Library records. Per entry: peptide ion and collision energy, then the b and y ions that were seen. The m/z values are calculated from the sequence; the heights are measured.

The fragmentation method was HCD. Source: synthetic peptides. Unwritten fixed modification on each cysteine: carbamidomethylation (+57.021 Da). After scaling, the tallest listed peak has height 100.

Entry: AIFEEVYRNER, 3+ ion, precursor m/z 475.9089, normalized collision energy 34
175.119; 10 = y1
185.128; 6 = b2
304.162; 2 = y2
369.188; 2 = y5 2+
418.204; 2 = y3
418.722; 7 = y6 2+
483.244; 17 = y7 2+
547.765; 19 = y8 2+
621.299; 100 = y9 2+
677.841; 4 = y10 2+

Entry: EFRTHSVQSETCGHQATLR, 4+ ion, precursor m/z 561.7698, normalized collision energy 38
175.119; 52 = y1
288.203; 16 = y2
336.167; 43 = b5 2+
363.206; 23 = y6 2+
379.683; 73 = b6 2+
389.251; 26 = y3
391.717; 13 = y7 2+
429.217; 10 = b7 2+
433.219; 9 = b3
460.288; 84 = y4
463.218; 11 = y12 3+
471.732; 26 = y8 2+
493.246; 12 = b8 2+
522.256; 47 = y9 2+
534.267; 10 = b4
586.777; 4 = y10 2+
588.346; 100 = y5
601.283; 4 = b10 2+
630.294; 33 = y11 2+
671.326; 38 = b5
725.405; 31 = y6
743.857; 3 = y13 2+
758.358; 24 = b6
782.427; 60 = y7
857.426; 24 = b7
942.457; 32 = y8
985.485; 4 = b8
1043.505; 29 = y9
1172.548; 9 = y10
1259.580; 9 = y11

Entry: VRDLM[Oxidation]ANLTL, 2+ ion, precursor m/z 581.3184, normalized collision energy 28
132.102; 17 = y1
233.150; 79 = y2
256.177; 3 = b2
316.165; 8 = b5 2+
346.234; 4 = y3
351.684; 6 = b6 2+
371.204; 2 = b3
408.705; 47 = b7 2+
465.247; 60 = b8 2+
515.771; 73 = b9 2+
531.314; 2 = y5
631.323; 33 = b5
702.360; 23 = b6
816.403; 100 = b7
929.487; 98 = b8
1030.535; 18 = b9

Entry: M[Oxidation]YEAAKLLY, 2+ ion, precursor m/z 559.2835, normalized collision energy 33
182.081; 100 = y1
295.165; 50 = y2
311.106; 83 = b2
408.249; 3 = y3
412.205; 9 = b7 2+
440.149; 65 = b3
468.747; 4 = b8 2+
511.186; 27 = b4
536.344; 24 = y4
582.223; 30 = b5
607.381; 18 = y5
678.419; 35 = y6
710.318; 18 = b6
807.461; 33 = y7
823.402; 56 = b7
936.486; 16 = b8
970.524; 11 = y8

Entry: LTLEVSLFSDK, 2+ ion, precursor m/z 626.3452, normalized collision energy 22
147.113; 2 = y1
215.139; 67 = b2
262.140; 3 = y2
328.223; 1 = b3
349.172; 15 = y3
457.266; 26 = b4
496.240; 14 = y4
519.279; 41 = y9 2+
556.334; 16 = b5
569.803; 11 = y10 2+
609.324; 12 = y5
643.366; 4 = b6
696.356; 60 = y6
756.450; 2 = b7
795.425; 58 = y7
903.519; 4 = b8
924.467; 60 = y8
1037.551; 100 = y9
1138.599; 19 = y10

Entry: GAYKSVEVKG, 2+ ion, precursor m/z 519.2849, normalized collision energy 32
129.066; 12 = b2
204.134; 100 = y2
292.129; 9 = b3
303.203; 38 = y3
368.187; 2 = b7 2+
373.724; 12 = y7 2+
420.224; 11 = b4
432.245; 11 = y4
455.256; 24 = y8 2+
481.769; 3 = b9 2+
490.774; 11 = y9 2+
507.256; 17 = b5
531.314; 10 = y5
606.325; 22 = b6
618.346; 58 = y6
735.367; 66 = b7
746.441; 43 = y7
834.436; 48 = b8
909.504; 14 = y8